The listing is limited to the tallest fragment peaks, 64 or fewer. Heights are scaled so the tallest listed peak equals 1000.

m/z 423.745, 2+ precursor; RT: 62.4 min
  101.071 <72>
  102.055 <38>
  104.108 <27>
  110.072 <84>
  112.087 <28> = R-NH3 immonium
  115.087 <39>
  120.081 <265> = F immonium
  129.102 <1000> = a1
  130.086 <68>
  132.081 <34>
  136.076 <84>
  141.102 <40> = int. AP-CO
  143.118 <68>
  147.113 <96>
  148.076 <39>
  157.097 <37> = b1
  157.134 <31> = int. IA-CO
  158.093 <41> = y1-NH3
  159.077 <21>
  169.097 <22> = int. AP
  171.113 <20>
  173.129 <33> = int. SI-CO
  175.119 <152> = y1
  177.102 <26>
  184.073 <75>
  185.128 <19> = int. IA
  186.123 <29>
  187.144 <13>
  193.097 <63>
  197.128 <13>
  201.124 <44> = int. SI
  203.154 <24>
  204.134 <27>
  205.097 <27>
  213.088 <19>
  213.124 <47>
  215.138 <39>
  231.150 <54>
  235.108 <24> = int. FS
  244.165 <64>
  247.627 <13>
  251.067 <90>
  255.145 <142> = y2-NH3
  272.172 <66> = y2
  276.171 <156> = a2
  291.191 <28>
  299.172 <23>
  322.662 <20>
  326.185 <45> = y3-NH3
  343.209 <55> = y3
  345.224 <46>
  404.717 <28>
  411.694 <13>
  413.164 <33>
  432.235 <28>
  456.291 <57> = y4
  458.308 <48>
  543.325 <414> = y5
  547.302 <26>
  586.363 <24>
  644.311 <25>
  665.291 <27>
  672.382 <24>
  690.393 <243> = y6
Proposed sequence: (cam)-VFSIAPR
Match probability: 0.90
Modified residues: carbamidomethylation on the N-terminus; Monoisotopic mass: 845.4759 Da; Cleavages seen: 6 of 6; Taxon: Chlorella vulgaris; Order not shown by the fragments: none

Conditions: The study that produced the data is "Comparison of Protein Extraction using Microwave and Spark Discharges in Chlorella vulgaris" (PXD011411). Sample species: Chlorella vulgaris. Sample conditions: material: whole cells; treatment: spark discharge; extract: pellet; time: directly processed. Enzyme: trypsin. Data were collected with HCD fragmentation on Q Exactive.